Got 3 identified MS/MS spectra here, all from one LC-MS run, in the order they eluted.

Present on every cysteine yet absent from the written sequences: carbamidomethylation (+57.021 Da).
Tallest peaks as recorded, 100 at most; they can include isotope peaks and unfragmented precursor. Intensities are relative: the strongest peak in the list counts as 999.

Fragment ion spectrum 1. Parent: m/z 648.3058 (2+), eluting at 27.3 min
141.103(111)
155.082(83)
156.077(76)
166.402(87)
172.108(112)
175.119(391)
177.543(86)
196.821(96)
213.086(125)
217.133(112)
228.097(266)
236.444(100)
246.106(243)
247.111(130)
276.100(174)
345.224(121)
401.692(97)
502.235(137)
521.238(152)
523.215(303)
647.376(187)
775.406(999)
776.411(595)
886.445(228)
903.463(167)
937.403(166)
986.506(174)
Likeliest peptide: SSAM[+15.9949]QPFGEAVR
Match confidence: probable, 90%
Other candidates: none found
Calculated monoisotopic mass: 1294.5976 Da
Cleavages seen: 5 of 11
Protein: nitric oxide dioxygenase (MMYC01_207155, A0A175W1X2)
Residues the ladder does not order: S1-A3, P6-E9, A10-V11
Interpreted peaks: 175.119 y1+, 228.097 b3-H2O+, 246.106 b3+, 276.100 int. M[+15.9949]Q, 345.224 y3+, 775.406 y7+, 776.411 y7+ isotope, 886.445 y8-NH3+, 903.463 y8+, 986.506 y9-CH4SO+

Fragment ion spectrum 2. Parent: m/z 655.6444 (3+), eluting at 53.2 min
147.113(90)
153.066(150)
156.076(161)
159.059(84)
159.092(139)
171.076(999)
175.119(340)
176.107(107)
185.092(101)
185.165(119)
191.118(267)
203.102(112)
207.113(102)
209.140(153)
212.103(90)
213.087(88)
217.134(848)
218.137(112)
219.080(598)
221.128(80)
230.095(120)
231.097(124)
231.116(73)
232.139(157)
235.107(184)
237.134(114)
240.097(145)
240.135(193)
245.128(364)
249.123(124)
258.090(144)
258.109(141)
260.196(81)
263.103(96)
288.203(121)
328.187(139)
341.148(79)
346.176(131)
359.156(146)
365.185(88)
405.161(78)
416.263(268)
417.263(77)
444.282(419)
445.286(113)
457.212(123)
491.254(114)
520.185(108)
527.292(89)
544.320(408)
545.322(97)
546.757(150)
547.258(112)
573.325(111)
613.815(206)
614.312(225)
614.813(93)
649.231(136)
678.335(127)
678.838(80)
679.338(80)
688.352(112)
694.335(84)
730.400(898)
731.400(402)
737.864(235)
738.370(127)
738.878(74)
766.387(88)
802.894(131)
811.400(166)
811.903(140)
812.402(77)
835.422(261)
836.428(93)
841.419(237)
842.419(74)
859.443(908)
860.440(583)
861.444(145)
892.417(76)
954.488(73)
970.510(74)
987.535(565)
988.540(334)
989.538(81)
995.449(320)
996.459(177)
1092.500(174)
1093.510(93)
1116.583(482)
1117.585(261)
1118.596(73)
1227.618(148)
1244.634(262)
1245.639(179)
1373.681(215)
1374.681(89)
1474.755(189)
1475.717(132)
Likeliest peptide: DMPFTEQEKEWQQIR
Match confidence: secure, 99%
Other candidates: none found
Calculated monoisotopic mass: 1963.9098 Da
Cleavages seen: 12 of 14
Protein: coproporphyrinogen oxidase (MMYC01_202131, A0A175WB19)
Residues the ladder does not order: D1-P3
Interpreted peaks: 159.092 W immonium, 175.119 y1+, 203.102 int. TE-CO, 213.087 int. TE-H2O, 217.134 int. PF-CO, 218.137 int. PF-CO isotope, 219.080 a2+, 221.128 int. FT-CO, 231.097 int. TE, 240.097 int. EQ-H2O, 245.128 int. PF, 249.123 int. FT, 258.109 int. EQ, 288.203 y2+, 341.148 int. TEQ-H2O, 346.176 int. PFT, 359.156 int. TEQ, 416.263 y3+, 417.263 y3+ isotope, 527.292 y4-NH3+, 544.320 y4+, 545.322 y4+ isotope, 613.815 y9-H2O++, 614.312 y9-NH3++, 614.813 y9-NH3++ isotope, 678.335 y10-H2O++, 678.838 y10-H2O++ isotope, 679.338 y10-H2O++ 2nd isotope, 730.400 y5+, 731.400 y5+ isotope, 737.864 y11++, 738.370 y11++ isotope, 738.878 y11++ 2nd isotope, 802.894 y12-NH3++, 811.400 y12++, 811.903 y12++ isotope, 812.402 y12++ 2nd isotope, 841.419 y6-H2O+, 842.419 y6-H2O+ isotope, 859.443 y6+, 860.440 y6+ isotope, 861.444 y6+ 2nd isotope, 970.510 y7-NH3+, 987.535 y7+, 988.540 y7+ isotope, 989.538 y7+ 2nd isotope, 1116.583 y8+, 1117.585 y8+ isotope, 1118.596 y8+ 2nd isotope, 1227.618 y9-NH3+, 1244.634 y9+, 1245.639 y9+ isotope, 1373.681 y10+, 1374.681 y10+ isotope

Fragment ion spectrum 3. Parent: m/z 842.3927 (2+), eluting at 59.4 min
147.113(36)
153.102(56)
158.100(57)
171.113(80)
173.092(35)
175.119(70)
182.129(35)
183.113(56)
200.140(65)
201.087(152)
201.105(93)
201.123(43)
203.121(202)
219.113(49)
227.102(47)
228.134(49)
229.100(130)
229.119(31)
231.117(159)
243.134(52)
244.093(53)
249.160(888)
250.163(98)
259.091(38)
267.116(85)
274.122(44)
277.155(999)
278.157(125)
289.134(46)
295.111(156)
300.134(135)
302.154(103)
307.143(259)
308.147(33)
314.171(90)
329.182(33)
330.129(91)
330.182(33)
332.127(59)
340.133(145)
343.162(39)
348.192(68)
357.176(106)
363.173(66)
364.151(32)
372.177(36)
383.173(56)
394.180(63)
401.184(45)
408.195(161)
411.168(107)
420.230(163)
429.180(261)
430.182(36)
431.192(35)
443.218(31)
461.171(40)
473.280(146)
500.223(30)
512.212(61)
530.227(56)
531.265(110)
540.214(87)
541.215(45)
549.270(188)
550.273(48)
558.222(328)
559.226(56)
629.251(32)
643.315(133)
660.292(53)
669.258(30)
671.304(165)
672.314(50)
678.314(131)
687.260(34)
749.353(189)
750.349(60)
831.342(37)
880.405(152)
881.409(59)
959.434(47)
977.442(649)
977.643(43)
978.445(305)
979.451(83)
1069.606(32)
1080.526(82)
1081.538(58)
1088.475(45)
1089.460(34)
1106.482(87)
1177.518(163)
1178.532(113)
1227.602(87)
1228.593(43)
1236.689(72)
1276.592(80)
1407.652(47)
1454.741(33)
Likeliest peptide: LYMVAEPMAEELCK
Match confidence: secure, 99%
Other candidates: none found
Calculated monoisotopic mass: 1682.7718 Da
Cleavages seen: 11 of 13
Protein: Elongation factor 2 (MMYC01_204380, A0A175W8E2)
Residues the ladder does not order: L1-Y2, P7-M8
Interpreted peaks: 147.113 y1+, 171.113 int. VA, 173.092 int. AE-CO, 201.087 int. AE, 201.105 int. PM-CO, 203.121 int. MV-CO, 227.102 int. EP, 229.100 int. PM, 231.117 int. MV, 243.134 int. EL, 249.160 a2+, 250.163 a2+ isotope, 259.091 int. EE, 267.116 int. YM-CO, 274.122 int. LC, 277.155 b2+, 278.157 b2+ isotope, 289.134 y2-H2O+, 295.111 int. YM, 302.154 int. MVA, 307.143 y2+, 308.147 y2+ isotope, 330.129 int. AEE, 332.127 int. MAE, 372.177 int. EEL, 394.180 int. YMV, 408.195 b3+, 420.230 y3+, 429.180 int. AEPM, 430.182 int. AEPM isotope, 461.171 int. MAEE, 531.265 y4-H2O+, 549.270 y4+, 550.273 y4+ isotope, 558.222 int. PMAEE, 559.226 int. PMAEE isotope, 671.304 int. PMAEEL, 678.314 y5+, 749.353 y6+, 959.434 y8-H2O+, 977.442 y8+, 978.445 y8+ isotope, 979.451 y8+ 2nd isotope, 1088.475 y9-H2O+, 1089.460 y9-NH3+, 1106.482 y9+, 1177.518 y10+, 1276.592 y11+

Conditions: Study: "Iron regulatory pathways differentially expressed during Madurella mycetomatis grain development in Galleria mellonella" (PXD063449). Species: Madurella mycetomatis. Digestion enzyme: trypsin. Spectra were recorded on Q Exactive using HCD fragmentation.